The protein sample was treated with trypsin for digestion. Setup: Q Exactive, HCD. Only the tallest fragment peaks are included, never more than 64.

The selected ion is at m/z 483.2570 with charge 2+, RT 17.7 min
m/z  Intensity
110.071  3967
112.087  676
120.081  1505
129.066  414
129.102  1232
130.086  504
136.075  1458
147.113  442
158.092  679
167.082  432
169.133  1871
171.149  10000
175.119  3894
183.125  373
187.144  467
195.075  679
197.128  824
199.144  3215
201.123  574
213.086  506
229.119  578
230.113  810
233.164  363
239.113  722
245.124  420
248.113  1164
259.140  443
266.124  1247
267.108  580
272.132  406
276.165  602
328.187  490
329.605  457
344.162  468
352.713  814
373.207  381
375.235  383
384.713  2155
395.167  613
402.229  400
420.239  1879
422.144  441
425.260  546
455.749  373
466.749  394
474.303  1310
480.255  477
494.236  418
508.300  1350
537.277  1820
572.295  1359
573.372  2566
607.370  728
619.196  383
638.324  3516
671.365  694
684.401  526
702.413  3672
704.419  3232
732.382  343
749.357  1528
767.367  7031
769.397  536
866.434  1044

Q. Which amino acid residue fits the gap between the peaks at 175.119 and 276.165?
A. With a residue mass of 101.048, threonine (T) matches the gap of 101.046.

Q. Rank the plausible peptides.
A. VVETGGFTR
Probability correct: 0.99
Other candidates: none in contention

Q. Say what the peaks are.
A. 112.087 Imm-R-NH3, 120.081 Imm-F, 158.092 y1-NH3, 171.149 a2, 175.119 y1, 199.144 b2, 201.123 internal VE-CO, 229.119 internal VE, 259.140 y2-NH3, 276.165 y2, 328.187 b3, 480.255 y4, 537.277 y5, 638.324 y6, 749.357 y7-H2O, 767.367 y7, 866.434 y8

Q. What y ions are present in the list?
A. y1, y2, y4, y5, y6, y7 and y8.